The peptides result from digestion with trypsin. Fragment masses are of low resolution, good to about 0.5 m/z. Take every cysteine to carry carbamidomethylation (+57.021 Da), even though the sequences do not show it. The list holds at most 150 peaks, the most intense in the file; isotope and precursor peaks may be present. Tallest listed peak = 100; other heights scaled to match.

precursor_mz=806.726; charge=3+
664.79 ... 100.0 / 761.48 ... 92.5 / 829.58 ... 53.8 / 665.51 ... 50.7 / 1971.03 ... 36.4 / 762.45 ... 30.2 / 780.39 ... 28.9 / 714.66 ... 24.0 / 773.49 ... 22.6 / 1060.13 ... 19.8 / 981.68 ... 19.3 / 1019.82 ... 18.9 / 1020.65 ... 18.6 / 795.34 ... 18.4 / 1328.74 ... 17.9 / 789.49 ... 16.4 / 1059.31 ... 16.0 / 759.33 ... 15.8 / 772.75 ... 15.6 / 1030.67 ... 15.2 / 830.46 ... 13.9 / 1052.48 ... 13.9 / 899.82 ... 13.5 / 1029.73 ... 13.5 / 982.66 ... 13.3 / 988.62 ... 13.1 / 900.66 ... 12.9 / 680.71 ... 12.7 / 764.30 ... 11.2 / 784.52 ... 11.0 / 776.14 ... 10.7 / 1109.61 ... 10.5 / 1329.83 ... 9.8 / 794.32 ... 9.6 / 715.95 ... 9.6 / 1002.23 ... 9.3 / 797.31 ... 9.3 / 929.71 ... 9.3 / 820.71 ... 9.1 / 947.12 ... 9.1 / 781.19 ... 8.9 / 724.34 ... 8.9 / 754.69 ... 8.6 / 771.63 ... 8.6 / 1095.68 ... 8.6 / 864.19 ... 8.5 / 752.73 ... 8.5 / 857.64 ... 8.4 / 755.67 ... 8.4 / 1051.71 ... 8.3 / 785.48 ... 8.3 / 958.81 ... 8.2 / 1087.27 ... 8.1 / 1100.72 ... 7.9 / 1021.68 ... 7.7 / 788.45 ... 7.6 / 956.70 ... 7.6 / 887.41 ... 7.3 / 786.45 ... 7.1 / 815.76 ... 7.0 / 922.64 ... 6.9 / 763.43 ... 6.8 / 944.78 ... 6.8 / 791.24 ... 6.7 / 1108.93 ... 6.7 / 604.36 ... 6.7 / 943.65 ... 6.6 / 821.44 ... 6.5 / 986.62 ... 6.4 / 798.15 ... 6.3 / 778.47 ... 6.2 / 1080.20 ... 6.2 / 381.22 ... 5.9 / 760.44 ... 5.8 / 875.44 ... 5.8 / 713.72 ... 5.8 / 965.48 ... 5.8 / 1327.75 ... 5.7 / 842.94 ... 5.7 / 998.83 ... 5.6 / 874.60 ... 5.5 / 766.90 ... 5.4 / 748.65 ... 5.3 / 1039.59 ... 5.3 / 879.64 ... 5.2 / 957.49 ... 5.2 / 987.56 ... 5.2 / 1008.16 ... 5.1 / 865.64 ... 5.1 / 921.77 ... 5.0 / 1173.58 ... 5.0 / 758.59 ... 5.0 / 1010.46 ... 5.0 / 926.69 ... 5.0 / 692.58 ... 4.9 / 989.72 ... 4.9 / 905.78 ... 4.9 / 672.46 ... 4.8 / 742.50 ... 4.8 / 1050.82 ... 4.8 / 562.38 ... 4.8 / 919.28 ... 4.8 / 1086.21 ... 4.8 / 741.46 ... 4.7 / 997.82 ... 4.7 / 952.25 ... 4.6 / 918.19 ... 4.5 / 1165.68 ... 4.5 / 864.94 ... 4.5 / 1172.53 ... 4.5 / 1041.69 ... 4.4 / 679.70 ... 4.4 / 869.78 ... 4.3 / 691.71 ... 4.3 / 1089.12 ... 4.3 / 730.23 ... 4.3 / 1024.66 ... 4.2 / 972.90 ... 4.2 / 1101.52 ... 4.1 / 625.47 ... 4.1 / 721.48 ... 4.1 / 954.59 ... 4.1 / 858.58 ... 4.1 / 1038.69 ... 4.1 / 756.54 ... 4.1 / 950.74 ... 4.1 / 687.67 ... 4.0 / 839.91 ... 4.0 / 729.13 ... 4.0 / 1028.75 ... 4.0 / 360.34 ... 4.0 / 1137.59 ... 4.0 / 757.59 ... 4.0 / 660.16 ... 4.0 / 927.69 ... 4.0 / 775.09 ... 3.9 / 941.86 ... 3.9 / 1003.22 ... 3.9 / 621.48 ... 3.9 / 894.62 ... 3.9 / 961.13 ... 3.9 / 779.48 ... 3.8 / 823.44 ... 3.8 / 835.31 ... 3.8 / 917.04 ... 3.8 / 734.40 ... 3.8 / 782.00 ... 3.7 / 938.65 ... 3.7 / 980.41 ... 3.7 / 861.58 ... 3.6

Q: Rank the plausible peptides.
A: {"NSVDDDLKWVEENIPTSLTDK": "very high, 99%"}

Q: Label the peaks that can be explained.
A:
y7+: 761.48
y8+ +I: 874.60
y9+ +N: 988.62
y16++: 944.78
y17++ +D: 1002.23
b7+: 759.33
b10+ +KWV: 1172.53
b12++ +EE: 715.95
b13++ +N: 772.75
b14++ +I: 829.58
b18++: 1028.75
y12-NH3+: 1328.74
b14-H2O++: 820.71
b18-H2O++: 1019.82
b7+ isotope: 760.44
y7+ isotope: 762.45
y9+ isotope: 989.72
y12-NH3+ isotope: 1329.83